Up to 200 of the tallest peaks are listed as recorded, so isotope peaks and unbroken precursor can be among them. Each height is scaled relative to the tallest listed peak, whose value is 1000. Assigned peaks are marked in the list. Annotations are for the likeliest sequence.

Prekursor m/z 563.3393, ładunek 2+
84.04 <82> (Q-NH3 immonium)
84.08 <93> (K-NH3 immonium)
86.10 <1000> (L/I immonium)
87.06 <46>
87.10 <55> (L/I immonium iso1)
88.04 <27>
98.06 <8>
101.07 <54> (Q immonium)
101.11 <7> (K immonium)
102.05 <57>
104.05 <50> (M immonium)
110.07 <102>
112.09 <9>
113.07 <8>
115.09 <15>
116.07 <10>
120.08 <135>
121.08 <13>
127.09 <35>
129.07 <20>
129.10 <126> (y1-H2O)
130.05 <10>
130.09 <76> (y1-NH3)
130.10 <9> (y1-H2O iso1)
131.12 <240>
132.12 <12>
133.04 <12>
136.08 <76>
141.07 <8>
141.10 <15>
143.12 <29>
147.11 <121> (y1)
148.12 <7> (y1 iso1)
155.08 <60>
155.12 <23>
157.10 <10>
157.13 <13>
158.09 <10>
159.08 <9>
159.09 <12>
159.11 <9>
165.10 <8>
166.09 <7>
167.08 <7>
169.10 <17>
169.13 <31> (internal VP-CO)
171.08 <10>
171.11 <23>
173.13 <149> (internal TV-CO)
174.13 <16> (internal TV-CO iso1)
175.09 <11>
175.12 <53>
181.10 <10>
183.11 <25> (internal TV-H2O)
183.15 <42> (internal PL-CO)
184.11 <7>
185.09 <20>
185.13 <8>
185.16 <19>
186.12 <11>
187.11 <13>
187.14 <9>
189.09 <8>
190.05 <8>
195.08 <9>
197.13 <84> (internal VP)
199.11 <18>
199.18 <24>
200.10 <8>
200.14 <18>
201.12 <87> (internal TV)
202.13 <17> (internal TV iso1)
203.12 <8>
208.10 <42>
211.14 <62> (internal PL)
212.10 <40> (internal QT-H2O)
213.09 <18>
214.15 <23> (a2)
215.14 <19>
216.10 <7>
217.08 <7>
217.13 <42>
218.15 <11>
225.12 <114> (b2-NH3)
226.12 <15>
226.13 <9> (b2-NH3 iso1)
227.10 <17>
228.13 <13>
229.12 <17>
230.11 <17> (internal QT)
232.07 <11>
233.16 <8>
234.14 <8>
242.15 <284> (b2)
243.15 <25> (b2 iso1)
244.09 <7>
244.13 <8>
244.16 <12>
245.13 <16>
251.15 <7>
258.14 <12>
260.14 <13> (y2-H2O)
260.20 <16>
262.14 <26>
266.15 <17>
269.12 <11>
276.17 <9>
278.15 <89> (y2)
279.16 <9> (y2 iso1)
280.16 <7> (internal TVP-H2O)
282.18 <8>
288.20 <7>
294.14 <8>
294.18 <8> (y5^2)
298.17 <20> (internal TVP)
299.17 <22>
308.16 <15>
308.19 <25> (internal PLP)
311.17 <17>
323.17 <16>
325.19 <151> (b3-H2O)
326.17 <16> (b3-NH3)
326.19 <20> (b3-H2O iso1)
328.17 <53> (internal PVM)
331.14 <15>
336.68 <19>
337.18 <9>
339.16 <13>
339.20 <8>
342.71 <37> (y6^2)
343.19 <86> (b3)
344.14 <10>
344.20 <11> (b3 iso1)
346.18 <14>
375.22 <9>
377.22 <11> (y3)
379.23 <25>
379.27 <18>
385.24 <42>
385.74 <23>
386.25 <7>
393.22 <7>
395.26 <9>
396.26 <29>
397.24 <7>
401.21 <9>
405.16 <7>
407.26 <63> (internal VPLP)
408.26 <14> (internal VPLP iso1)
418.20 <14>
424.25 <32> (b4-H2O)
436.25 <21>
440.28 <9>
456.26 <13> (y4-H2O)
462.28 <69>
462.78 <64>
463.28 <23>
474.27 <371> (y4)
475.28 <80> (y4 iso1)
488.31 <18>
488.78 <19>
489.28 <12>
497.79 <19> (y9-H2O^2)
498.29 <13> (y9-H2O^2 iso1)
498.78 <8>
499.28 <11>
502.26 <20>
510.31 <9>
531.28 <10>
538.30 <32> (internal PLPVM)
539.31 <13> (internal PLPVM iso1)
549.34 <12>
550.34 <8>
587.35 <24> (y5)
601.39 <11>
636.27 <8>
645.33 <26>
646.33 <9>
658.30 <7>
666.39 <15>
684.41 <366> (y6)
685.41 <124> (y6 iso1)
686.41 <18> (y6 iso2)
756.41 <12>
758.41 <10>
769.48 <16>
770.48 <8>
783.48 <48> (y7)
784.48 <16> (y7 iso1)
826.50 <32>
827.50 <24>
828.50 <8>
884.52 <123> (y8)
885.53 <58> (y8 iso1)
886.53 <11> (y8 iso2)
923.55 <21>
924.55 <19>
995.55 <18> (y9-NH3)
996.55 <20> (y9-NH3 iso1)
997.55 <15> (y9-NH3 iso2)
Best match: LQTVPLPVMK, very strong
Theoretical neutral mass: 1124.6628 Da
Error: +1.1 ppm
Bonds covered: 8 of 9
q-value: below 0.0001
Protein: Regucalcin (RGN, A0A671YSJ5)
Protein positions: 237-246
Species: Sparus aurata
Neutral mass: 1124.664 Da

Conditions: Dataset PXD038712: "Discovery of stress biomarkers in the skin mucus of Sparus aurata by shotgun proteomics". Sample source (organism): Sparus aurata. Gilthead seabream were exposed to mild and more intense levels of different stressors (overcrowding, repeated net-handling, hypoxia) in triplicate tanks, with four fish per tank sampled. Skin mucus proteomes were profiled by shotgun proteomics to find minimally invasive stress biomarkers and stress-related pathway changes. Recorded for this sample: material: skin mucus; treatment: hypoxia. Proteins were cut into peptides with trypsin. Measured on Q Exactive.